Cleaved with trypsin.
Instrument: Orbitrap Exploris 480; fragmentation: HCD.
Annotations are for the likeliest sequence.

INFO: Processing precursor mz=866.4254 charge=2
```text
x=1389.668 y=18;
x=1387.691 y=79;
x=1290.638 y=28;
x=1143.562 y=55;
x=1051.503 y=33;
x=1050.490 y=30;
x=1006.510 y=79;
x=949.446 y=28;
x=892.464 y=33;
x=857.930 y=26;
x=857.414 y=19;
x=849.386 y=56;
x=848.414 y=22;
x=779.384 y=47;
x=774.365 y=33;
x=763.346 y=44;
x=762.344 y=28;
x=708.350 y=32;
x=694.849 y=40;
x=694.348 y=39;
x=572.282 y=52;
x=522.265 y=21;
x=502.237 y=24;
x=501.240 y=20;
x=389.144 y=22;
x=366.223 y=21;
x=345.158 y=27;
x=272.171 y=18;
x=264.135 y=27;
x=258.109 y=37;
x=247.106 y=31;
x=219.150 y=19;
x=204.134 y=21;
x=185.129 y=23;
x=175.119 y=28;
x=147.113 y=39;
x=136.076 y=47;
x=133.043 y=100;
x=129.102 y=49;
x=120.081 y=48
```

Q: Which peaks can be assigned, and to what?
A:
175.12,y1 +R
272.17,y2 +P
522.27,y4 +SY
708.35,y5 +W
779.38,y6 +A
892.46,y7 +I
1006.51,y8 +N
1143.56,y9 +H
572.28,y9(2+)
1290.64,y10 +F
1387.69,y11 +P
694.35,y11(2+)
774.37,y12(2+) +C(cam)
185.13,b2 +IA
345.16,b3 +C(cam)
857.41,prec-H2O(2+)
120.08,Imm-F
133.04,Imm-C(cam)
136.08,Imm-Y
694.85,y11(2+) isotope

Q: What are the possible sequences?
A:
1. IAC(cam)PFHNIAWSYPR | confident

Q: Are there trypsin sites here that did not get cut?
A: None.

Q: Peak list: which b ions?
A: b2 and b3.